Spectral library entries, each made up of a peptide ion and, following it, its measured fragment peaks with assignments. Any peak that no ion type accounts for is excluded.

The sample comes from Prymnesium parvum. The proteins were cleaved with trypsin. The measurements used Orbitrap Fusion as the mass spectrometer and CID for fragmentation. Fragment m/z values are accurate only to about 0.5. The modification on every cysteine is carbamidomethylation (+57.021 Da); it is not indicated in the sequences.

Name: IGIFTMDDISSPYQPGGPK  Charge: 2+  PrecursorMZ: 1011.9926
[843.45, 100] <y8>
[455.28, 72] <y5>
[1017.51, 65] <y10>
[930.46, 54] <y9>
[1162.67, 23] <b11-H2O>
[1018.41, 21] <y10 iso1>
[1491.64, 20] <y14>
[1568.89, 19] <b14>
[931.28, 19] <y9 iso1>
[1592.80, 19] <y15>
[893.51, 14] <b8>
[1550.82, 13] <b14-H2O>
[1180.60, 13] <b11>
[1360.86, 13] <y13>
[778.45, 12] <b7>
[1245.73, 12] <y12>
[1075.38, 12] <b10-H2O>
[760.47, 10] <b7-H2O>
[988.50, 10] <b9-H2O>
Conf.: 99%

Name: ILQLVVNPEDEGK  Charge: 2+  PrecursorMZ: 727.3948
[887.39, 100] <y8>
[788.41, 86] <y7>
[717.91, 74] <prec-H2O²⁺>
[567.39, 55] <b5>
[986.48, 55] <y9>
[666.45, 54] <b6>
[674.19, 30] <y6>
[468.27, 30] <b4>
[614.30, 28] <y11²⁺>
[1099.64, 25] <y10>
[355.15, 14] <b3>
[780.48, 9] <b7>
[1006.67, 9] <b9>
[1227.65, 8] <y11>
Conf.: 99%

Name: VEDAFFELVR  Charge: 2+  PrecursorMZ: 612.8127
[996.58, 100] <y8>
[663.45, 86] <y5>
[810.51, 60] <y6>
[562.29, 38] <b5>
[387.28, 36] <y3>
[229.13, 31] <b2>
[516.31, 29] <y4>
[415.22, 26] <b4>
[1050.52, 23] <b9>
[344.16, 22] <b3>
[603.74, 19] <prec-H2O²⁺>
[881.57, 19] <y7>
[274.18, 19] <y2>
[838.47, 16] <b7>
[201.14, 15] <a2>
[709.41, 14] <b6>
[951.31, 13] <b8>
[544.20, 6] <b5-H2O>
[175.10, 5] <y1>
[1125.67, 4] <y9>
[563.12, 4] <b5 iso1>
[664.33, 3] <y5 iso1>
[316.12, 3] <a3>
[1032.56, 2] <b9-H2O>
Conf.: 99%

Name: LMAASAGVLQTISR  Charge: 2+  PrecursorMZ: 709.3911
[700.38, 100] <prec-H2O²⁺>
[1043.68, 44] <b11>
[587.34, 41] <y12²⁺>
[375.23, 34] <y3>
[584.37, 33] <b7-H2O>
[683.42, 17] <b8-H2O>
[262.07, 17] <y2>
[717.48, 13] <y6>
[604.36, 9] <y5>
[1044.63, 9] <b11 iso1>
[699.47, 8] <y6-H2O>
[816.36, 7] <y7>
Conf.: 85%

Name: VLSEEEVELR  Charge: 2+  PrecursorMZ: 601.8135
[990.54, 100] <y8>
[991.52, 48] <y8 iso1>
[592.85, 43] <prec-H2O²⁺>
[213.19, 26] <b2>
[417.23, 18] <y3>
[774.42, 17] <y6>
[185.18, 15] <a2>
[645.36, 15] <y5>
[903.51, 11] <y7>
[288.23, 11] <y2>
[516.30, 10] <y4>
[786.39, 8] <b7>
[915.57, 8] <b8>
[495.79, 6] <y8²⁺>
[300.22, 6] <b3>
[558.26, 6] <b5>
[687.33, 6] <b6>
[552.31, 5] <y9²⁺>
[775.48, 5] <y6 iso1>
[904.52, 5] <y7 iso1>
[429.22, 4] <b4>
[1028.62, 4] <b9>
[646.27, 4] <y5 iso1>
[272.19, 4] <a3>
[418.25, 4] <y3 iso1>
[411.23, 3] <b4-H2O>
[972.48, 3] <y8-H2O>
[401.23, 3] <a4>
[916.49, 3] <b8 iso1>
[1103.59, 3] <y9>
[517.20, 3] <y4 iso1>
[1029.59, 3] <b9 iso1>
[787.33, 3] <b7 iso1>
[559.40, 3] <b5 iso1>
[768.36, 3] <b7-H2O>
[897.48, 2] <b8-H2O>
[175.10, 2] <y1>
Conf.: 99%